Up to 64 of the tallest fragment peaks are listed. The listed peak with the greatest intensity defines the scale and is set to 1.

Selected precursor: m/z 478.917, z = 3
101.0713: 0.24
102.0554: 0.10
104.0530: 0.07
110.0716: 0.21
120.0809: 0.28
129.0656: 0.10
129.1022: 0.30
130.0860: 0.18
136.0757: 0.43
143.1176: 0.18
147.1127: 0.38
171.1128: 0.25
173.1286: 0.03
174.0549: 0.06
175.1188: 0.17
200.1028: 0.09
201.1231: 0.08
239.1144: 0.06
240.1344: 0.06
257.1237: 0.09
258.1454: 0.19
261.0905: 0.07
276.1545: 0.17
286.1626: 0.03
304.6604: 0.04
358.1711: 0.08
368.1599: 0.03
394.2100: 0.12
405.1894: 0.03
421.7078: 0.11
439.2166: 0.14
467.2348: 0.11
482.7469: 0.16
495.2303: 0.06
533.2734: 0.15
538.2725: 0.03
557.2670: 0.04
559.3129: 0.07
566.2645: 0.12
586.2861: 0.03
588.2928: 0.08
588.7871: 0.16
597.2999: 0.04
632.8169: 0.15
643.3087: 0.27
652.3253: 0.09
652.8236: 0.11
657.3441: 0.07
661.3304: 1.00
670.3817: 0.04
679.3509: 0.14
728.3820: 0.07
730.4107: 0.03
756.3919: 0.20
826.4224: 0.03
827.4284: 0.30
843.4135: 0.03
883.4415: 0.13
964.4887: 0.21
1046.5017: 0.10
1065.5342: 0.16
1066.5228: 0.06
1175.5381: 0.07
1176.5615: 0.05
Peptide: LGAQTHAIGFYEK
Confidence: 99%
Could also be: none
PTMs: none | Bonds covered: 12 of 12 | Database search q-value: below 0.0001 | Protein match: GCN5-related N-acetyltransferase (Pden_2843, A1B5Y3) | Location: 102-114 | Order not fixed by the main ion series: none
Assignments:
Imm-Q	101.0713
Imm-E	102.0554
Imm-H	110.0716
Imm-F	120.0809
int. GA	129.0656
y1-H2O	129.1022
y1-NH3	130.0860
Imm-Y	136.0757
a2	143.1176
y1	147.1127
b2	171.1128
int. AQ	200.1028
int. TH	239.1144
int. GAQ	257.1237
y2-H2O	258.1454
y2	276.1545
b6++	304.6604
int. GAQT	358.1711
int. GFY	368.1599
y3	439.2166
y8++	482.7469
y9++	533.2734
y4	586.2861
y10-H2O++	588.2928
y10-NH3++	588.7871
y10++	597.2999
y11++	632.8169
y5	643.3087
y12-H2O++	652.3253
y12-H2O++ isotope	652.8236
y12++	661.3304
b7	679.3509
y6	756.3919
y7	827.4284
y8	964.4887
y9	1065.5342
y10-NH3	1176.5615

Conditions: The biological source of the sample is Paracoccus denitrificans SD1. Conditions of this sample: material: cells. The proteins were cleaved with trypsin. Fragmentation: HCD; instrument: Orbitrap Exploris 480.